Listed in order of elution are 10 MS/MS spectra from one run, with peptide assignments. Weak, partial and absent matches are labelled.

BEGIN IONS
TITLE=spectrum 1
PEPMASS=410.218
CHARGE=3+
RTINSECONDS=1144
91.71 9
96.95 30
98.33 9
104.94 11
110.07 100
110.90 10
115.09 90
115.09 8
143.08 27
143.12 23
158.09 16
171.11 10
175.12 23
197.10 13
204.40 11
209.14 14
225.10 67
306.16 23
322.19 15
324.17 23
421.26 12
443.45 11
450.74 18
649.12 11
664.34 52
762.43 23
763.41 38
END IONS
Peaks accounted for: 110.07 = immonium H, 115.09 = a2, 225.10 = SH internal, 664.34 = y5, 763.41 = y6, 143.08 = b2, 175.12 = y1, 306.16 = VSH-H2O internal, 324.17 = VSH internal, 143.12 = AV-CO internal, 450.74 = y7^2, 158.09 = y1-NH3, 322.19 = y2, 197.10 = SH-CO internal, 421.26 = y3, 171.11 = AV internal
Assignment: AAVSHVN(+0.98)QVFR
Match probability: 0.60
Other contenders: AAVSHVNQ(+0.98)VFR - 0.40
These differ only in where the modification sits.
Measured neutral mass: 1227.632 Da

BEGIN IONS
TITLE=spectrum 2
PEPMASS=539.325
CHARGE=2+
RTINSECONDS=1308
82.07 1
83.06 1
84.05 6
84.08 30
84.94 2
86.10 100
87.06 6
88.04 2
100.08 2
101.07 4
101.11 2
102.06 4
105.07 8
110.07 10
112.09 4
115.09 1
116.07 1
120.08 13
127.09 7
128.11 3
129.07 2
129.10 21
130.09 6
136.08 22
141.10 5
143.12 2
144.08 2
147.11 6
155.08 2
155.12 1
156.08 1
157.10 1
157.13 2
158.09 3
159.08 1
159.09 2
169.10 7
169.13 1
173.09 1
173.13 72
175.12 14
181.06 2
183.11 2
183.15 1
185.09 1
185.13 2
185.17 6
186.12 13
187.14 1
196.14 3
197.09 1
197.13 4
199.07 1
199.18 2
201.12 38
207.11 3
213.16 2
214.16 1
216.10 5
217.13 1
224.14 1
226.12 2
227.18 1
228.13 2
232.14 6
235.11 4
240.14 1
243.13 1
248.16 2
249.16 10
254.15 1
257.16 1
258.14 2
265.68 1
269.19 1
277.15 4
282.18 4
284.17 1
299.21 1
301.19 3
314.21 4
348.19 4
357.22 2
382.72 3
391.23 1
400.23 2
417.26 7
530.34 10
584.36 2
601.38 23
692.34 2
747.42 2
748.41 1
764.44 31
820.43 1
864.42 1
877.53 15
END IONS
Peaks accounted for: -
Assignment: not identified
Measured neutral mass: 1076.635 Da

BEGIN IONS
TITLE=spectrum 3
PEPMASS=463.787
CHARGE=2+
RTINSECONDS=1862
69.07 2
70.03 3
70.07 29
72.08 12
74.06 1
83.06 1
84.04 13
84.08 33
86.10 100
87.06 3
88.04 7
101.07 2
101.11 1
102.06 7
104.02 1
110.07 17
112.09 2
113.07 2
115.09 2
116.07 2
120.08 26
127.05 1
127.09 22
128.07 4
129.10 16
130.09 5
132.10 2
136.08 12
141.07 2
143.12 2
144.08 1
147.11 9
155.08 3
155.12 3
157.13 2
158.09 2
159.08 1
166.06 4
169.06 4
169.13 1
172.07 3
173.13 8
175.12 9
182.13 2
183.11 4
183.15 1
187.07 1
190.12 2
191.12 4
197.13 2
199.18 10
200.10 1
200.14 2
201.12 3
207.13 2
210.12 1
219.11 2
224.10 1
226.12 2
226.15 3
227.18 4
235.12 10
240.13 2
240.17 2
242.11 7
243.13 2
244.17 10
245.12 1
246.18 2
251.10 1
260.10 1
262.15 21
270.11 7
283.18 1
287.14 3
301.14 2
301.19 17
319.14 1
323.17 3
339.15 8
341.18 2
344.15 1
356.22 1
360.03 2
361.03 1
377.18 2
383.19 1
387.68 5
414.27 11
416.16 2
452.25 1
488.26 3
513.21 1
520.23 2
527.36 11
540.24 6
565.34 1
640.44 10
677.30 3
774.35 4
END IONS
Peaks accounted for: 86.10 = immonium L/I, 84.08 = immonium K-NH3, 70.07 = immonium P, 301.19 = y3, 129.10 = y1-H2O, 414.27 = y4, 527.36 = y5, 640.44 = y6, 244.17 = y2, 147.11 = y1, 88.04 = a1, 270.11 = b2-NH3, 130.09 = y1-NH3, 226.15 = y2-H2O, 287.14 = b2, 283.18 = y3-H2O, 383.19 = b3-NH3, 101.11 = immonium K
Assignment: DK(+43.01)IILGPK
Match probability: 0.85
Other contenders: (+43.01)-DKIILGPK - 0.05
These differ only in where the modification sits.
Mods: carbamylation on K2
Formula: C42H75N11O12
Measured neutral mass: 925.559 Da

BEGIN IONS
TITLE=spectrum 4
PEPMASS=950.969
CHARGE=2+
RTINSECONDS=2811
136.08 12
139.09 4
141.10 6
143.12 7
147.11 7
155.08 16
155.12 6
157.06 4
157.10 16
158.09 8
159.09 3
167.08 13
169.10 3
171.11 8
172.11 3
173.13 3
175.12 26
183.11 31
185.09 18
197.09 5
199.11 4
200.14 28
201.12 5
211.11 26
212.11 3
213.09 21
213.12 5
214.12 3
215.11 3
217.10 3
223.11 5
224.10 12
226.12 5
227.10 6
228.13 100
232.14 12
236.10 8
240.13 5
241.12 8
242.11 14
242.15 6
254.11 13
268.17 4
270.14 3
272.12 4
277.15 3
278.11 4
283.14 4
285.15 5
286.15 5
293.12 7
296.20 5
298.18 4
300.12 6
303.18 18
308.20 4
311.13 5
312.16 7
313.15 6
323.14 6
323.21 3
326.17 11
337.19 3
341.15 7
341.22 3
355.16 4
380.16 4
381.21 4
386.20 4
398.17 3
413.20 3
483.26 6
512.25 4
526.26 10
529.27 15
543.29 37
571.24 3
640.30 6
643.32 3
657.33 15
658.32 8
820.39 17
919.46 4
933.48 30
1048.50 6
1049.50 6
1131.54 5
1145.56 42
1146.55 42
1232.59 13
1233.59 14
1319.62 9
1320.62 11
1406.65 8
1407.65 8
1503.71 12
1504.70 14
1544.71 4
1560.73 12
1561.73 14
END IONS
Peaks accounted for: 228.13 = b2, 1145.56 = y10, 1146.55 = y10+i, 543.29 = y5, 933.48 = y8, 200.14 = a2, 175.12 = y1, 211.11 = b2-NH3, 213.09 = PD internal, 303.18 = y3, 185.09 = PS internal, 820.39 = y7, 155.08 = GP internal, 157.10 = PS-CO internal, 657.33 = y6, 1233.59 = y11+i, 1561.73 = y15+i, 1504.70 = y14+i, 242.11 = GPS internal, 1232.59 = y11, 167.08 = PS-H2O internal, 254.11 = PSS-H2O internal, 136.08 = immonium Y, 1503.71 = y14, 224.10 = GPS-H2O internal, 232.14 = y2, 1560.73 = y15, 326.17 = PDI internal, 1320.62 = y12+i, 526.26 = y5-NH3, 1319.62 = y12, 158.09 = y1-NH3, 171.11 = IG internal, 1407.65 = y13+i, 1406.65 = y13, 241.12 = PE(+14.02) internal, 143.12 = IG-CO internal, 312.16 = PE(+14.02)A internal, 300.12 = SPD internal, 640.30 = y6-NH3, 1049.50 = y9+i, 1048.50 = y9, 286.15 = y3-NH3, 285.15 = NIG internal, 213.12 = PE(+14.02)-CO internal, 223.11 = PE(+14.02)-H2O internal, 355.16 = NPE(+14.02) internal, 381.21 = b4-NH3, 272.12 = PSS internal, 278.11 = YN internal, 268.17 = IGP internal, 413.20 = SPDI internal, 341.22 = b3, 277.15 = IY internal, 571.24 = PSSSPD internal, 215.11 = y2-NH3, 323.21 = b3-H2O
Assignment: LNIGPSSSPDIYNPE(+14.02)AGR
Match probability: 0.85
Mods: methylation on E15
Formula: C82H129N23O29
Measured neutral mass: 1899.923 Da

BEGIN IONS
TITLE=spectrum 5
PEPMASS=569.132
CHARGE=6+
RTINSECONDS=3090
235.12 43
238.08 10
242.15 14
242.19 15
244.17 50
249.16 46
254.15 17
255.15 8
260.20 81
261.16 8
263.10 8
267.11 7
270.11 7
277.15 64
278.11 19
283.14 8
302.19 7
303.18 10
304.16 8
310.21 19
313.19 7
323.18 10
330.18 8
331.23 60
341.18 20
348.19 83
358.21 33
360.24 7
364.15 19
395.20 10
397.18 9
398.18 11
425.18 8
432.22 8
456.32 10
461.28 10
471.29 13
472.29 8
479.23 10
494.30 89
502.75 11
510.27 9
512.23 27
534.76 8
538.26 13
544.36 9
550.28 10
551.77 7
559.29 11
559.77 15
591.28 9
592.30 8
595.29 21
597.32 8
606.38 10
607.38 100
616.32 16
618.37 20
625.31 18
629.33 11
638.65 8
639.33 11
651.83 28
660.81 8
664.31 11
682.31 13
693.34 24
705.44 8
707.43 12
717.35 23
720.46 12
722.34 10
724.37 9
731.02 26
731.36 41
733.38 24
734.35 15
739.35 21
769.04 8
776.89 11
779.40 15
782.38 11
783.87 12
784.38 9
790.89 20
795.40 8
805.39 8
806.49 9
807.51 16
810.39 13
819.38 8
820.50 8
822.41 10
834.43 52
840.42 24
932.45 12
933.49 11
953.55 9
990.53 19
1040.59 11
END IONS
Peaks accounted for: 607.38 = y5, 494.30 = y4, 348.19 = IYA internal, 260.20 = y2, 331.23 = y3, 244.17 = a3, 731.36 = b19^3+i, 651.83 = b12^2, 512.23 = PHYN internal, 731.02 = b19^3, 840.42 = b15^2, 717.35 = b13^2, 595.29 = b6, 739.35 = PHYNLN internal, 790.89 = b14^2, 625.31 = PHYNL internal, 254.15 = b3-H2O, 616.32 = b11^2, 807.51 = y7, 242.19 = y2-H2O, 682.31 = b7, 538.26 = b5, 932.45 = b9, 720.46 = y6, 664.31 = b7-H2O, 782.38 = b14-NH3^2, 559.29 = b10^2, 398.18 = PHY internal, 395.20 = HGSL internal, 550.28 = b10-H2O^2, 461.28 = y8^2, 510.27 = a5, 638.65 = b17^3, 795.40 = b8, 425.18 = SAEH internal
Assignment: LSAEHGSLHK(+57.02)NAMFVPHYNLNANSIIYALK
Match probability: 0.65
Other contenders: LSAEHGSLH(+57.02)KNAMFVPHYNLNANSIIYALK - 0.05
These differ only in where the modification sits.
Measured neutral mass: 3408.748 Da

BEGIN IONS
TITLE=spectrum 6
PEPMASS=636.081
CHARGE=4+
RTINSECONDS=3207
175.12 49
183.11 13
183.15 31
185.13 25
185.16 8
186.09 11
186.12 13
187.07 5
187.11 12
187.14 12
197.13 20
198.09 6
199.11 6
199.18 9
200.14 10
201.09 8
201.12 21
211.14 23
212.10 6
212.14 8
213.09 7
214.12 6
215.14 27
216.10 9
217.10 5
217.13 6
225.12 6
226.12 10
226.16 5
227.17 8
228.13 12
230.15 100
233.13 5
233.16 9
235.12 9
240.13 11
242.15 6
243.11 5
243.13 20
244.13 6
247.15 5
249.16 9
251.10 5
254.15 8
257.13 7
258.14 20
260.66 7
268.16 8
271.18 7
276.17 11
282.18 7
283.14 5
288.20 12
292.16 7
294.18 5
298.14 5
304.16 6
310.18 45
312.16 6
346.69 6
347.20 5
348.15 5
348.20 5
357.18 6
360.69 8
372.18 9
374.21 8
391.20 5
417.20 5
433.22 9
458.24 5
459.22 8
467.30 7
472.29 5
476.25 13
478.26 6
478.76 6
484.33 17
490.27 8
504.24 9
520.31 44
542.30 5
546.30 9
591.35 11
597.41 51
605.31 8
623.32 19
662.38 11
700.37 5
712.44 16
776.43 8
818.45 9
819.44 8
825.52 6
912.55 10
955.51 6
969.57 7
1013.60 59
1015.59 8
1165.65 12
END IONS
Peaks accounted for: 310.18 = y2, 520.31 = y4, 623.32 = b5, 476.25 = b4, 591.35 = y5, 276.17 = b2, 662.38 = y6, 819.44 = b7, 776.43 = y7, 459.22 = b4-NH3, 605.31 = b5-H2O, 360.69 = b6^2, 260.66 = y4^2, 292.16 = y2-H2O, 347.20 = b3, 458.24 = b4-H2O
Assignment: FKAEFPVFDKVDVN(+0.98)GANAAPIYK
Match probability: 0.90
Mods: deamidation on N14
Formula: C120H177N27O34
Measured neutral mass: 2540.295 Da

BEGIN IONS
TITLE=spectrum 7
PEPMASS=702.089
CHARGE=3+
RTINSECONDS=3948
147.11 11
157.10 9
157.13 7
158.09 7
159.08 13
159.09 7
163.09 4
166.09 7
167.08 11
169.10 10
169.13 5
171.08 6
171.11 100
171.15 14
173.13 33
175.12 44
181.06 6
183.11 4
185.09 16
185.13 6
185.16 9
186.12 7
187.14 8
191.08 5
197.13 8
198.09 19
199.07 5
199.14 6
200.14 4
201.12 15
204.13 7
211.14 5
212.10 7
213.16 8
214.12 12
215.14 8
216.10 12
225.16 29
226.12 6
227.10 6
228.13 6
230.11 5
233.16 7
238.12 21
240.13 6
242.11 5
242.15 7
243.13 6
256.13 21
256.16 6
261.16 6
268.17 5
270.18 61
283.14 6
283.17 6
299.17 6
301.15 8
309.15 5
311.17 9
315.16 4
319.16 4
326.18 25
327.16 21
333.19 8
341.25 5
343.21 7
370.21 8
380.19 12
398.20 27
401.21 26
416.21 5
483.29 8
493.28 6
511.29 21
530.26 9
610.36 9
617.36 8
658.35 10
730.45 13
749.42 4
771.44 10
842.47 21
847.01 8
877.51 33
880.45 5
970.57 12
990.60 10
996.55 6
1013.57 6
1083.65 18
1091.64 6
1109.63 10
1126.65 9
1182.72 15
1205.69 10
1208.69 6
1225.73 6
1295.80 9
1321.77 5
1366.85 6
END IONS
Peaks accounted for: -
Assignment: no peptide assigned
Measured neutral mass: 2103.245 Da

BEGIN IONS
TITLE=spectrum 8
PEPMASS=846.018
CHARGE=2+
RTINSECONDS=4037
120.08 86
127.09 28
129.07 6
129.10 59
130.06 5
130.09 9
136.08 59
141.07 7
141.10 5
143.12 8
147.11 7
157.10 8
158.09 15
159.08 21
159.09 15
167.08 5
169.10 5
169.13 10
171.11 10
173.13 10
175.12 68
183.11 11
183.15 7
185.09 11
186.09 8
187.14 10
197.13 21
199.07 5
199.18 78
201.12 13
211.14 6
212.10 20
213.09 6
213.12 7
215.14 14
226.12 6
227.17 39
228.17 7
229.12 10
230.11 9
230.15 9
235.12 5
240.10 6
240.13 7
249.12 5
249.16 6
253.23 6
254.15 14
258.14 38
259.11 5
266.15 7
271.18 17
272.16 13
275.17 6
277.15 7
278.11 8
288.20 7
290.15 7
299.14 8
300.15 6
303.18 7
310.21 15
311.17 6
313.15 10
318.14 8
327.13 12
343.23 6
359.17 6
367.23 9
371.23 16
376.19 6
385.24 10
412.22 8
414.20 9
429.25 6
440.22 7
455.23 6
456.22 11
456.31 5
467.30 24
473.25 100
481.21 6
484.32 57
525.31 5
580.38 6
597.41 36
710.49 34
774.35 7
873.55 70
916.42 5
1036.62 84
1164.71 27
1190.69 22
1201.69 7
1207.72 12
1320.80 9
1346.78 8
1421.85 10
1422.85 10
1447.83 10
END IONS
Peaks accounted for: -
Assignment: no confident match
Measured neutral mass: 1690.021 Da

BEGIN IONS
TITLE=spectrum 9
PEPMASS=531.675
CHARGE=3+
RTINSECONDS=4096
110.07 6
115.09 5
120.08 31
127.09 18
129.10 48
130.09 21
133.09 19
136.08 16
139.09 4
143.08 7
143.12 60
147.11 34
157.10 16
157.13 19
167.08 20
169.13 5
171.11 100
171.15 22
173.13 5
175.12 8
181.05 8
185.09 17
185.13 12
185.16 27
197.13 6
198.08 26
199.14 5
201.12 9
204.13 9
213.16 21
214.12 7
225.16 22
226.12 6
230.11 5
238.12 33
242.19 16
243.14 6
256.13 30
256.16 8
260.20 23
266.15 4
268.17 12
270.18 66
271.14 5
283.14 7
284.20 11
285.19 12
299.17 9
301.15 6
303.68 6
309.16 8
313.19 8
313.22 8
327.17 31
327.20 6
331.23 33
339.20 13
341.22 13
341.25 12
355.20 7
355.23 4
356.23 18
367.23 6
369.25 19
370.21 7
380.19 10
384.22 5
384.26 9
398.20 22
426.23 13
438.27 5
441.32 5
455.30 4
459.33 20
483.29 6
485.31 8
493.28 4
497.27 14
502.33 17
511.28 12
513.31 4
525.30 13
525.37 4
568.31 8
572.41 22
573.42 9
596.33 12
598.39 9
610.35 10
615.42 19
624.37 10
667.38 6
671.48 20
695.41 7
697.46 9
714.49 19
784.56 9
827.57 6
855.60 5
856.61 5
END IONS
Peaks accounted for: 171.11 = b2, 270.18 = b3, 143.12 = a2, 129.10 = y1-H2O, 147.11 = y1, 331.23 = y3, 238.12 = PSA-H2O internal, 327.17 = PSAA internal, 256.13 = PSA internal, 260.20 = y2, 398.20 = PSAAA internal, 130.09 = y1-NH3, 714.49 = y6, 615.42 = y5, 369.25 = b4, 356.23 = IK(+43.01)A internal, 502.33 = y4, 242.19 = a3, 511.28 = PSAAAL internal, 284.20 = ALV internal, 624.37 = b7, 598.39 = y5-NH3, 697.46 = y6-NH3, 384.26 = VIK(+43.01) internal, 256.16 = AAL internal, 313.22 = y3-H2O, 485.31 = y4-NH3, 355.20 = VPSA internal, 695.41 = b8, 214.12 = AAA internal, 367.23 = AVVP internal, 327.20 = AAAL internal, 827.57 = y7, 301.15 = SAAA internal, 230.11 = SAA internal, 455.30 = VIK(+43.01)A internal, 355.23 = AALV internal
Assignment: VAVVPSAAALVIK(+43.01)ALK
Match probability: 0.90
Mods: carbamylation on K13
Formula: C74H133N19O19
Measured neutral mass: 1592.003 Da

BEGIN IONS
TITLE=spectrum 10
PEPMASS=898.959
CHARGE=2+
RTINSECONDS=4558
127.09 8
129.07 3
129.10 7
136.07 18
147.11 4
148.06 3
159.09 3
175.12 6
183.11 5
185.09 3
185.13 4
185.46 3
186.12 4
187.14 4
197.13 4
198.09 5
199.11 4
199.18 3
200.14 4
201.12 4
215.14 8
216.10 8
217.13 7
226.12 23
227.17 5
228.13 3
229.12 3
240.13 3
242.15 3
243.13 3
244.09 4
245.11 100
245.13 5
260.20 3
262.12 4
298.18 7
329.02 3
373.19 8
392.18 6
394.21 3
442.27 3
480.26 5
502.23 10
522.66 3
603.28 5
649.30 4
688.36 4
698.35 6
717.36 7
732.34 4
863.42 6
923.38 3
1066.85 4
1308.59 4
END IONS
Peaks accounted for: 245.11 = y2, 502.23 = PQFE internal, 373.19 = b3, 217.13 = a2, 392.18 = y3, 863.42 = b7, 603.28 = PQFET internal, 732.34 = b6-H2O, 649.30 = b5, 148.06 = y1, 442.27 = TLIN internal
Assignment: FPQFETLINTLTFPE
Match probability: 0.85
Mods: none
Formula: C86H125N17O25
Measured neutral mass: 1795.903 Da

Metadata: Proteins were cut into peptides with trypsin. Fragmented by HCD.